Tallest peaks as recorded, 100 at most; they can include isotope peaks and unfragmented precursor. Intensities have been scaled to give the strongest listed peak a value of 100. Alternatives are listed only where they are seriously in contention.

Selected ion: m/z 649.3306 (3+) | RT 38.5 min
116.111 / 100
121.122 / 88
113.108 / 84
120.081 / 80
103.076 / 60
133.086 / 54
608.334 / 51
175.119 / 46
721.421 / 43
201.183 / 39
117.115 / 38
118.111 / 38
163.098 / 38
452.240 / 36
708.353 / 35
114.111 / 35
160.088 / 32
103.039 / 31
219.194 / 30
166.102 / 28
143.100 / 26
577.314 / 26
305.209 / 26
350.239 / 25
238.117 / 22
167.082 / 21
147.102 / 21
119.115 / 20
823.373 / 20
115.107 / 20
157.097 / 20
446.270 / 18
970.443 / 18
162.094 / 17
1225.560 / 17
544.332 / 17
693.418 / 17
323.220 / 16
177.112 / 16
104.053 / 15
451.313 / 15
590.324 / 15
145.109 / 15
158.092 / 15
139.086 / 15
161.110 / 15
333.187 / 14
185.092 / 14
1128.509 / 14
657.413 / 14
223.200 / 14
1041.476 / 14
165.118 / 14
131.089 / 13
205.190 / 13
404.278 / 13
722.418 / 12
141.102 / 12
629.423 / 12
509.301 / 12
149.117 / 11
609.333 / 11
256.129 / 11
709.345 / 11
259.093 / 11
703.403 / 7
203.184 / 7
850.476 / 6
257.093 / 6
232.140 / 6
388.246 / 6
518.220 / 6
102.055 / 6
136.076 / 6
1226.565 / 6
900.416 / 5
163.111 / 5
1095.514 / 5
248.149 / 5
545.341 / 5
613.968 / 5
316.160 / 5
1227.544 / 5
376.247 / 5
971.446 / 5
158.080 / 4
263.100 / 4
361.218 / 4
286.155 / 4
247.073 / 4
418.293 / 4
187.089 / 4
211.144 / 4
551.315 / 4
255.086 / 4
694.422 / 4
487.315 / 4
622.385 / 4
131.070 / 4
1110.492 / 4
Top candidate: [iTRAQ8plex]-M[Oxidation]VGLPSAFDMMLTGR
Confidence: 99%
Modifications: an iTRAQ 8-plex tag on the N-terminus and oxidation on M1; Calculated monoisotopic mass: 1944.9778 Da; Precursor mass error: -4.0 ppm; Backbone bonds with an ion: 14 of 14; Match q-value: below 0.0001; Stretches of unproven order: none
What each peak is: 175.119 (y1), 232.140 (y2), 333.187 (y3), 446.270 (y4), 577.314 (y5), 708.353 (y6), 823.373 (y7), 970.443 (y8), 1041.476 (y9), 1128.509 (y10), 1225.560 (y11), 452.240 (b1), 551.315 (b2), 608.334 (b3), 721.421 (b4), 158.092 (y1-NH3), 316.160 (y3-NH3), 1110.492 (y10-H2O), 487.315 (b2-CH4SO), 590.324 (b3-H2O), 703.403 (b4-H2O), 238.117 (PSA-H2O internal), 256.129 (PSA internal), 518.220 (PSAFD internal), 104.053 (Imm-M), 305.209 (cleaved tag), 113.108 (reporter), 114.111 (reporter), 115.107 (reporter), 116.111 (reporter), 117.115 (reporter), 118.111 (reporter), 119.115 (reporter), 121.122 (reporter), 609.333 (b3 iso1), 722.418 (b4 iso1), 971.446 (y8 iso1), 1226.565 (y11 iso1)

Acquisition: This one is from Acanthochromis polyacanthus. The digest was prepared with trypsin. Spectrometer: Q Exactive HF.